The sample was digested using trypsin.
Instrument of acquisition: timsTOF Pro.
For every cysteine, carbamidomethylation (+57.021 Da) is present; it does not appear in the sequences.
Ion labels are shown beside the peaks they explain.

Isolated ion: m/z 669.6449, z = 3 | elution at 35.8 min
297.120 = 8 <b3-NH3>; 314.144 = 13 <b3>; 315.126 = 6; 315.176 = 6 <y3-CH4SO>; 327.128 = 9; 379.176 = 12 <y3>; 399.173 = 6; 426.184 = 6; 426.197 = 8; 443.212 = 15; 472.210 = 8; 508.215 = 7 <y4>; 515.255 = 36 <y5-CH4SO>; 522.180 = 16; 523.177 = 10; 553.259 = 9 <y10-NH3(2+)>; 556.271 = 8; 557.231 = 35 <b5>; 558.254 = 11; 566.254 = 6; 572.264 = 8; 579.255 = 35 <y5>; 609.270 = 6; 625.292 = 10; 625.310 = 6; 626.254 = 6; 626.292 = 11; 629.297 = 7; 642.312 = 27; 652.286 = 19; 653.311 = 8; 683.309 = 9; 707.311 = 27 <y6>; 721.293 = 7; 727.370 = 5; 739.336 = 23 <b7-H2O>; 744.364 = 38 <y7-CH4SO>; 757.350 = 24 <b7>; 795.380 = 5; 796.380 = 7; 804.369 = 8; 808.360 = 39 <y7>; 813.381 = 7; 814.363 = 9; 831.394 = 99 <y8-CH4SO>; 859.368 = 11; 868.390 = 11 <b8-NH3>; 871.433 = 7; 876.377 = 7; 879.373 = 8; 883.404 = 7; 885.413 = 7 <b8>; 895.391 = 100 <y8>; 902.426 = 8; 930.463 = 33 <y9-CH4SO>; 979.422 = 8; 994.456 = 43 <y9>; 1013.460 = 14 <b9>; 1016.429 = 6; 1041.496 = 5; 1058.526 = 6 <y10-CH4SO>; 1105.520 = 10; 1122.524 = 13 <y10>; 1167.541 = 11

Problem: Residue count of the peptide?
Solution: It contains 18 residues.

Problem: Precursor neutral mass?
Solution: With 1.00728 as the proton mass, (m/z − 1.00728) × 3 = 2005.913 Da.

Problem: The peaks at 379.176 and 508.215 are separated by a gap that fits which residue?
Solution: The gap comes to 129.039. The residue that fits is glutamate (E), residue mass 129.043.

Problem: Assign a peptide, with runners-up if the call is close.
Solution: NQAQDLSQQVSTQAEGM(+15.99)R 99%

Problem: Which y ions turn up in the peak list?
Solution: y3, y4, y5, y6, y7, y8, y9 and y10.